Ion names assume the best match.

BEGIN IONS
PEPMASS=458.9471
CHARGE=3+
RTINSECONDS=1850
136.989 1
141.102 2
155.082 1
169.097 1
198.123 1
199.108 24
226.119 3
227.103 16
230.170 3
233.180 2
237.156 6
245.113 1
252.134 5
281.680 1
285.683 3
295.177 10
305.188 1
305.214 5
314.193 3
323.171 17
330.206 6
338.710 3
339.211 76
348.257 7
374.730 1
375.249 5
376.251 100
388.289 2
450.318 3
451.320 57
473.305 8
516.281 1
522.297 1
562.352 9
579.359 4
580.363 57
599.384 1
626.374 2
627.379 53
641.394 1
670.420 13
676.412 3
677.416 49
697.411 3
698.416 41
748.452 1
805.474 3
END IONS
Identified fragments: 451.320 -> y1+ +K[TMTpro], 580.363 -> y2+ +E, 677.416 -> y3+ +P, 339.211 -> y3++, 748.452 -> y4+ +A, 374.730 -> y4++, 805.474 -> y5+ +G, 376.251 -> b1+ +[TMTpro]-A, 473.305 -> b2+ +P, 627.379 -> b4+ +PG, 698.416 -> b5+ +A, 562.352 -> y2-H2O+, 281.680 -> y2-H2O++, 330.206 -> y3-H2O++, 348.257 -> a1+, 599.384 -> a4+, 670.420 -> a5+, 141.102 -> int(AP-CO), 155.082 -> int(PG), 169.097 -> int(AP), 199.108 -> int(PE-CO), 226.119 -> int(PGA), 227.103 -> int(PE), 252.134 -> int(PPG), 323.171 -> int(PPGA), 305.214 -> tag ion
Rank 1: [TMTpro]-APPGAPEK[TMTpro] [secure, 99%]
PTMs: a TMTpro tag on the N-terminus and a TMTpro tag on K8
Formula: C50[13C]14H105N11[15N]4O17
Monoisotopic mass: 1373.8164 Da
Precursor mass error: +2.2 ppm
Share of listed intensity explained: 90%
Backbone bonds with an ion: 7 of 7
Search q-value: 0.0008
From protein: Synaptophysin (Syp, Q62277)
Neutral mass: 1373.819 Da
Order taken from the database: none

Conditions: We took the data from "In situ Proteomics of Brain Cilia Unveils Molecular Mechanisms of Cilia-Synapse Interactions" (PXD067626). Organism: Mus musculus. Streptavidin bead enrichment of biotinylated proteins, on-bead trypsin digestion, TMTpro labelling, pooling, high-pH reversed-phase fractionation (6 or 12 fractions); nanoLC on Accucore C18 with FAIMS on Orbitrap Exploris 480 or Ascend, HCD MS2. The protein sample was treated with trypsin for digestion. Fragmentation used: HCD.